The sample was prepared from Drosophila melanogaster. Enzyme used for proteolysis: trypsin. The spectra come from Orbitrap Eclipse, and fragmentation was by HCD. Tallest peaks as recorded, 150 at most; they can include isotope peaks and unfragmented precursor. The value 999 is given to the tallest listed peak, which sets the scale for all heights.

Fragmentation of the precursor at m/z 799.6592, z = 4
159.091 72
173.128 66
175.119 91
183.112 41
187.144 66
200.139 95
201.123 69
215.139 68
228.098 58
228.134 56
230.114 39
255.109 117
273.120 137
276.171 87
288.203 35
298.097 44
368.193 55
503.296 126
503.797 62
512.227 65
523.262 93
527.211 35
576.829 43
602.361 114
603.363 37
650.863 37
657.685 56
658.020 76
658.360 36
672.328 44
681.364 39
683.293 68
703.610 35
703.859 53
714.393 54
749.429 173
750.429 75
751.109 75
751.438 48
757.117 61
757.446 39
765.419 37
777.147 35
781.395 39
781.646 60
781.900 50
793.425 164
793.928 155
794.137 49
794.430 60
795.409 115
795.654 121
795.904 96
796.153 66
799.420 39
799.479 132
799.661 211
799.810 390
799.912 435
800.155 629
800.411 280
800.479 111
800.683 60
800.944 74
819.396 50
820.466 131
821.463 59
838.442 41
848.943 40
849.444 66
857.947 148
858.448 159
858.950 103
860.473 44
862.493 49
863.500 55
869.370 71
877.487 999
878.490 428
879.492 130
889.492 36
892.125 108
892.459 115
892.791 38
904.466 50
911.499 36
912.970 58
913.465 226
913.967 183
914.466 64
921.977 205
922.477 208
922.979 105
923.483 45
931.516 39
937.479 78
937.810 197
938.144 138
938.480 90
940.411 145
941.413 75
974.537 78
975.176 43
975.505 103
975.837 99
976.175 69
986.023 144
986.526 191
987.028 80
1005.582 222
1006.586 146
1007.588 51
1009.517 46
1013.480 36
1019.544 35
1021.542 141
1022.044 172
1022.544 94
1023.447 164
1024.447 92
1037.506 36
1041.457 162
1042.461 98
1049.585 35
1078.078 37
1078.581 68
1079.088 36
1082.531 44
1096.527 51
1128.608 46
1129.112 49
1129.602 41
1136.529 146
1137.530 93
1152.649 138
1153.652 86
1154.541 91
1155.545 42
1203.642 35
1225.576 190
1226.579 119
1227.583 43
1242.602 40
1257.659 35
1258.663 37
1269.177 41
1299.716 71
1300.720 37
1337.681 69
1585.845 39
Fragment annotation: 175.119 y1, 288.203 y2, 602.361 y5, 749.429 y6, 820.466 y7, 877.487 y8, 1005.582 y9, 503.296 y9^2, 1152.649 y10, 576.829 y10^2, 1299.716 y11, 714.393 y13^2, 1585.845 y15, 793.425 y15^2, 857.947 y16^2, 921.977 y17^2, 986.023 y18^2, 657.685 y18^3, 1021.542 y19^2, 681.364 y19^3, 1078.078 y20^2, 1128.608 y21^2, 838.442 y23^3, 937.479 y25^3, 975.176 y26^3, 273.120 b2, 523.262 b4, 683.293 b5, 869.370 b6, 940.411 b7, 1041.457 b8, 1154.541 b9, 1225.576 b10, 848.943 y16-H2O^2, 912.970 y17-H2O^2, 913.465 y17-NH3^2, 255.109 b2-H2O, 368.193 b3-H2O, 1023.447 b8-H2O, 512.227 b8-H2O^2, 1136.529 b9-H2O, 1013.480 b18-H2O^2, 795.409 precursor-NH3^4, 799.661 precursor^4, 187.144 TL-CO internal, 200.139 AK internal, 215.139 TL internal, 228.134 NI internal, 230.114 TGA internal, 276.171 FK internal, 298.097 HC(cam) internal, 159.091 immonium W, 503.797 y9^2 M+1, 603.363 y5 M+1, 658.020 y18^3 M+1, 658.360 y18^3 M+2, 750.429 y6 M+1, 751.438 y6 M+2, 793.928 y15^2 M+1, 794.430 y15^2 M+2, 795.654 precursor-NH3^4 M+1, 795.904 precursor-NH3^4 M+2, 796.153 precursor-NH3^4 M+3, 799.912 precursor^4 M+1, 821.463 y7 M+1, 849.444 y16-H2O^2 M+1, 858.448 y16^2 M+1, 858.950 y16^2 M+2, 878.490 y8 M+1, 879.492 y8 M+2, 913.967 y17-NH3^2 M+1, 914.466 y17-NH3^2 M+2, 922.477 y17^2 M+1, 922.979 y17^2 M+2, 923.483 y17^2 M+3, 937.810 y25^3 M+1, 938.144 y25^3 M+2, 938.480 y25^3 M+3, 941.413 b7 M+1, 975.505 y26^3 M+1, 975.837 y26^3 M+2, 976.175 y26^3 M+3, 986.526 y18^2 M+1, 987.028 y18^2 M+2, 1006.586 y9 M+1, 1007.588 y9 M+2, 1022.044 y19^2 M+1, 1022.544 y19^2 M+2, 1024.447 b8-H2O M+1, 1042.461 b8 M+1, 1078.581 y20^2 M+1, 1079.088 y20^2 M+2, 1129.112 y21^2 M+1, 1137.530 b9-H2O M+1, 1153.652 y10 M+1, 1155.545 b9 M+1, 1226.579 b10 M+1, 1227.583 b10 M+2, 1300.720 y11 M+1
Proposed peptide: (cam)-NTLHC(cam)WATIAKQEGTGAFFKGAFSNILR
Certainty: likely
Observed mass: 3194.608 Da